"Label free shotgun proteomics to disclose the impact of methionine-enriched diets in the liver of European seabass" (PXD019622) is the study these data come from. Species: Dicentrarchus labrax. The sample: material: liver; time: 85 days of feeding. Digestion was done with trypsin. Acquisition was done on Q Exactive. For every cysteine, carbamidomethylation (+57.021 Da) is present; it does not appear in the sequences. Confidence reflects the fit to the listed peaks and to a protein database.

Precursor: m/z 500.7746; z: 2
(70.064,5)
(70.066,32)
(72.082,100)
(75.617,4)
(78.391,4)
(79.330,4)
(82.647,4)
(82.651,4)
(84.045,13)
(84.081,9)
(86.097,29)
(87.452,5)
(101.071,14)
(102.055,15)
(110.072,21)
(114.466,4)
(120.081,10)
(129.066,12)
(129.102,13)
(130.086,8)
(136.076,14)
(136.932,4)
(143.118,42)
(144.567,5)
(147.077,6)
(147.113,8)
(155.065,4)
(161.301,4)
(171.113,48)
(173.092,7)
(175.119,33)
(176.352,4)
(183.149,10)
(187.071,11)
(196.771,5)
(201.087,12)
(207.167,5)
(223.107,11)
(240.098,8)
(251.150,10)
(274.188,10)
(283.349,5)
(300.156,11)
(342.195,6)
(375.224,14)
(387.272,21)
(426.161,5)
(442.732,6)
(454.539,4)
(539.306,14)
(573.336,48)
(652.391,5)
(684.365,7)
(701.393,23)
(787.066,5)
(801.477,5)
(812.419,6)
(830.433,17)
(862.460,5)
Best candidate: VAEQGELVR
ID confidence: 0.99
Close rivals: none close
Precursor error: -0.3 ppm | Share of listed intensity explained: 62% | Observed mass: 999.535 Da
Marked peaks:
(70.064,5) = unassigned
(70.066,32) = unassigned
(72.082,100) = immonium V
(75.617,4) = unassigned
(78.391,4) = unassigned
(79.330,4) = unassigned
(82.647,4) = unassigned
(82.651,4) = unassigned
(84.045,13) = immonium E-H2O
(84.081,9) = unassigned
(86.097,29) = immonium L/I
(87.452,5) = unassigned
(101.071,14) = immonium Q
(102.055,15) = immonium E
(110.072,21) = unassigned
(114.466,4) = unassigned
(120.081,10) = unassigned
(129.066,12) = unassigned
(129.102,13) = unassigned
(130.086,8) = unassigned
(136.076,14) = unassigned
(136.932,4) = unassigned
(143.118,42) = a2
(144.567,5) = unassigned
(147.077,6) = unassigned
(147.113,8) = unassigned
(155.065,4) = unassigned
(161.301,4) = unassigned
(171.113,48) = b2
(173.092,7) = int(AE-CO)
(175.119,33) = y1
(176.352,4) = unassigned
(183.149,10) = unassigned
(187.071,11) = int(GE)
(196.771,5) = unassigned
(201.087,12) = int(AE)
(207.167,5) = unassigned
(223.107,11) = unassigned
(240.098,8) = unassigned
(251.150,10) = unassigned
(274.188,10) = y2
(283.349,5) = unassigned
(300.156,11) = b3
(342.195,6) = y6-H2O 2+
(375.224,14) = unassigned
(387.272,21) = y3
(426.161,5) = unassigned
(442.732,6) = y8-NH3 2+
(454.539,4) = unassigned
(539.306,14) = unassigned
(573.336,48) = y5
(652.391,5) = unassigned
(684.365,7) = y6-NH3
(701.393,23) = y6
(787.066,5) = unassigned
(801.477,5) = unassigned
(812.419,6) = y7-H2O
(830.433,17) = y7
(862.460,5) = unassigned